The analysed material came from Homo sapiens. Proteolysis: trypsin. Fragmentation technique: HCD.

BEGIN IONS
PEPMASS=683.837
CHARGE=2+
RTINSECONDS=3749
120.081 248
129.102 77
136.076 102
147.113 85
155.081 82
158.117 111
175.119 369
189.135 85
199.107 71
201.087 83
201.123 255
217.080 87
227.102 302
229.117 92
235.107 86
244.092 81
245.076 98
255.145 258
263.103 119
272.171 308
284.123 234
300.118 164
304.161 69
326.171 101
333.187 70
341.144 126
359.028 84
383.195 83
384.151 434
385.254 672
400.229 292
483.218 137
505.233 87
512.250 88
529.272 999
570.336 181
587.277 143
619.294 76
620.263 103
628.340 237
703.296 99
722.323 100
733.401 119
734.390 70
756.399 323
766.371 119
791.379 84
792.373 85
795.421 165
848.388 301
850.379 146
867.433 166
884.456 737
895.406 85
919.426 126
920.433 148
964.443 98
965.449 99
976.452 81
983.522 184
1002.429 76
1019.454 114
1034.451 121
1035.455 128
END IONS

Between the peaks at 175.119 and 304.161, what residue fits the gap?
The two peaks differ by 129.042; this matches glutamate (E), residue mass 129.043.

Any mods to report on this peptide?
Yes, the peptide bears carbamylation on the N-terminus.

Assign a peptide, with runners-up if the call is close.
1. [+43.0058]-GGPEVQQVPAGER - 0.99

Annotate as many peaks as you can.
* 529.272 = y5
* 884.456 = y8
* 384.151 = b4
* 175.119 = y1
* 756.399 = y7
* 628.340 = y6
* 284.123 = GPE internal
* 983.522 = y9
* 867.433 = y8-NH3
* 483.218 = b5
* 326.171 = PEV internal
* 512.250 = y5-NH3
* 383.195 = GPEV internal
* 304.161 = y2

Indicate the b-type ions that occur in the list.
b4 and b5.